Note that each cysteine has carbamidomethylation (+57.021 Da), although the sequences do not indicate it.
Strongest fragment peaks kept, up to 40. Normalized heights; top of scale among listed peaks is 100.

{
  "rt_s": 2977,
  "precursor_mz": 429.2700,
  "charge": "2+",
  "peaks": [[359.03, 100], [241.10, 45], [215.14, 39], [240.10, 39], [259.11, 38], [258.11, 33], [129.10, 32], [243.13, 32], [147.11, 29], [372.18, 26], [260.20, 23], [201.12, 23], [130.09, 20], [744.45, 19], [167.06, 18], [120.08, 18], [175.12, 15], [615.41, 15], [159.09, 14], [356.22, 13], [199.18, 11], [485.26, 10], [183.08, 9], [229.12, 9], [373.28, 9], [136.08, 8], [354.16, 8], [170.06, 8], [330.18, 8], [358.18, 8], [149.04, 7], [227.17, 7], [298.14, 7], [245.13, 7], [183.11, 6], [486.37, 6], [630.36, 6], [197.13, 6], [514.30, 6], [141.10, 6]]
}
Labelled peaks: 147.11 (y1 +K) | 260.20 (y2 +I) | 373.28 (y3 +L) | 486.37 (y4 +L) | 615.41 (y5 +E) | 744.45 (y6 +E) | 243.13 (b2 +LE) | 372.18 (b3 +E) | 485.26 (b4 +L) | 129.10 (y1-H2O) | 130.09 (y1-NH3) | 354.16 (b3-H2O) | 215.14 (a2) | 356.22 (internal-ELL)
Top hit: LEELLIK
P(correct): 0.50
Not ruled out: LEEILIK (0.50)
These differ only by I and L, which have the same mass.

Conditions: The sample is from Mus musculus. Conditions of this sample: material: male germ cells; time: round spermatids; fraction: fraction 1. Cleaved with trypsin. Acquired on Q Exactive HF with HCD.